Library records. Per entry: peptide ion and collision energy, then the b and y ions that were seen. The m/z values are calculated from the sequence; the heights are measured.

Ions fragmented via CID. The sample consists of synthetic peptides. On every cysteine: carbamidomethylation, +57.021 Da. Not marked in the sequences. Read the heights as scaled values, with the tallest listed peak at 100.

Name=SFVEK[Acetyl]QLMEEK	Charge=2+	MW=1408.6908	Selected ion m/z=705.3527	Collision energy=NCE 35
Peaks
    235.108, int 19 <b2>
    276.155, int 15 <y2>
    317.166, int 2 <b5 2+>
    334.176, int 14 <b3>
    381.195, int 2 <b6 2+>
    389.194, int 4 <y6 2+>
    405.198, int 53 <y3>
    463.219, int 11 <b4>
    474.247, int 4 <y7 2+>
    536.238, int 79 <y4>
    538.768, int 8 <y8 2+>
    588.302, int 100 <y9 2+>
    632.300, int 5 <b10 2+>
    633.324, int 34 <b5>
    649.323, int 44 <y5>
    661.837, int 7 <y10 2+>
    761.383, int 20 <b6>
    777.381, int 44 <y6>
    874.467, int 60 <b7>
    947.487, int 47 <y7>
    1005.507, int 75 <b8>
    1076.529, int 70 <y8>
    1134.550, int 36 <b9>
    1175.598, int 31 <y9>
    1263.593, int 45 <b10>
END

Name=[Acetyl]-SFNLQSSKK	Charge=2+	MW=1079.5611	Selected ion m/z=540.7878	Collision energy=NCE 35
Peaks
    275.208, int 7 <y2>
    277.118, int 6 <b2>
    345.711, int 11 <y6 2+>
    362.240, int 14 <y3>
    391.161, int 58 <b3>
    402.732, int 25 <y7 2+>
    449.272, int 71 <y4>
    467.735, int 29 <b8 2+>
    476.267, int 100 <y8 2+>
    504.245, int 53 <b4>
    577.330, int 76 <y5>
    632.304, int 5 <b5>
    690.414, int 78 <y6>
    719.336, int 9 <b6>
    804.457, int 62 <y7>
    806.368, int 5 <b7>
    934.463, int 6 <b8>
    951.526, int 8 <y8>
END

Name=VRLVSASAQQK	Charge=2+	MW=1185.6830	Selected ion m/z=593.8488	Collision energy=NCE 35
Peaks
    256.177, int 8 <b2>
    275.171, int 9 <y2>
    313.703, int 2 <b6 2+>
    357.219, int 2 <b7 2+>
    360.188, int 1 <y7 2+>
    369.261, int 15 <b3>
    392.737, int 4 <b8 2+>
    403.230, int 4 <y3>
    456.767, int 8 <b9 2+>
    466.264, int 1 <y9 2+>
    468.329, int 33 <b4>
    474.267, int 15 <y4>
    520.796, int 12 <b10 2+>
    544.315, int 12 <y10 2+>
    555.361, int 12 <b5>
    561.299, int 26 <y5>
    626.398, int 24 <b6>
    632.336, int 67 <y6>
    713.430, int 30 <b7>
    719.368, int 26 <y7>
    784.468, int 56 <b8>
    818.437, int 14 <y8>
    912.526, int 100 <b9>
    931.521, int 23 <y9>
    1040.585, int 56 <b10>
END

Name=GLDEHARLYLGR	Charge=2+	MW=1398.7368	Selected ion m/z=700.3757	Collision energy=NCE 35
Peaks
    232.140, int 2 <y2>
    286.140, int 2 <b3>
    345.224, int 3 <y3>
    390.193, int 2 <b7 2+>
    415.182, int 1 <b4>
    424.759, int 3 <y7 2+>
    446.735, int 2 <b8 2+>
    493.288, int 43 <y8 2+>
    508.288, int 16 <y4>
    528.267, int 9 <b9 2+>
    552.241, int 6 <b5>
    557.809, int 100 <y9 2+>
    584.809, int 9 <b10 2+>
    613.320, int 4 <b11 2+>
    615.323, int 12 <y10 2+>
    621.372, int 14 <y5>
    623.278, int 6 <b6>
    671.865, int 7 <y11 2+>
    779.379, int 6 <b7>
    848.510, int 3 <y7>
    892.464, int 4 <b8>
    985.569, int 2 <y8>
    1055.527, int 7 <b9>
    1168.611, int 4 <b10>
    1225.632, int 14 <b11>
END

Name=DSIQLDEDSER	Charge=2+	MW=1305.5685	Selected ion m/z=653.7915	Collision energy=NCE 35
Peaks
    203.066, int 2 <b2>
    304.162, int 4 <y2>
    316.150, int 11 <b3>
    391.194, int 11 <y3>
    444.209, int 17 <b4>
    496.220, int 21 <y8 2+>
    506.221, int 19 <y4>
    552.762, int 42 <y9 2+>
    557.293, int 36 <b5>
    596.278, int 4 <y10 2+>
    635.263, int 37 <y5>
    672.320, int 7 <b6>
    750.290, int 100 <y6>
    801.362, int 9 <b7>
    863.374, int 85 <y7>
    916.389, int 5 <b8>
    991.433, int 57 <y8>
    1003.421, int 3 <b9>
    1104.517, int 3 <y9>
    1132.464, int 4 <b10>
END

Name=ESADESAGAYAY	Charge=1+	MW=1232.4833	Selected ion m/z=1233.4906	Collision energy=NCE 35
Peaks
    403.146, int 4 <b4>
    416.182, int 3 <y3>
    532.189, int 4 <b5>
    544.240, int 5 <y5>
    615.277, int 11 <y6>
    619.221, int 3 <b6>
    690.258, int 12 <b7>
    702.309, int 13 <y7>
    747.279, int 12 <b8>
    818.316, int 43 <b9>
    831.352, int 4 <y8>
    946.379, int 5 <y9>
    981.380, int 84 <b10>
    1017.416, int 6 <y10>
    1052.417, int 100 <b11>
END

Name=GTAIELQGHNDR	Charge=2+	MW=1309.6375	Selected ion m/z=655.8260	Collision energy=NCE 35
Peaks
    230.114, int 5 <b3>
    290.146, int 4 <y2>
    343.198, int 6 <b4>
    363.668, int 1 <y6 2+>
    404.189, int 21 <y3>
    420.210, int 6 <y7 2+>
    454.235, int 15 <b9 2+>
    472.240, int 12 <b5>
    484.731, int 13 <y8 2+>
    511.257, int 2 <b10 2+>
    541.248, int 61 <y4>
    568.770, int 11 <b11 2+>
    576.791, int 40 <y10 2+>
    585.324, int 13 <b6>
    598.269, int 100 <y5>
    627.315, int 8 <y11 2+>
    713.383, int 9 <b7>
    726.328, int 63 <y6>
    770.404, int 5 <b8>
    839.412, int 64 <y7>
    907.463, int 18 <b9>
    968.454, int 63 <y8>
    1021.506, int 7 <b10>
    1081.538, int 10 <y9>
    1136.533, int 16 <b11>
    1152.576, int 2 <y10>
END

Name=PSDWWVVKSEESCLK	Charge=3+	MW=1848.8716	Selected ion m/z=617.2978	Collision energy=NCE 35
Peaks
    185.092, int 2 <b2>
    260.197, int 2 <y2>
    300.119, int 7 <b3>
    420.228, int 2 <y3>
    426.692, int 3 <y7 2+>
    486.198, int 6 <b4>
    490.740, int 14 <y8 2+>
    507.260, int 10 <y4>
    540.274, int 10 <y9 2+>
    543.274, int 5 <b9 2+>
    589.808, int 16 <y10 2+>
    636.302, int 12 <y5>
    672.278, int 12 <b5>
    682.848, int 25 <y11 2+>
    715.833, int 2 <b12 2+>
    765.345, int 8 <y6>
    771.346, int 16 <b6>
    775.887, int 34 <y12 2+>
    795.848, int 3 <b13 2+>
    833.401, int 67 <y13 2+>
    852.377, int 51 <y7>
    870.414, int 14 <b7>
    876.917, int 100 <y14 2+>
    980.472, int 11 <y8>
    998.509, int 3 <b8>
    1079.540, int 5 <y9>
    1178.609, int 2 <y10>
END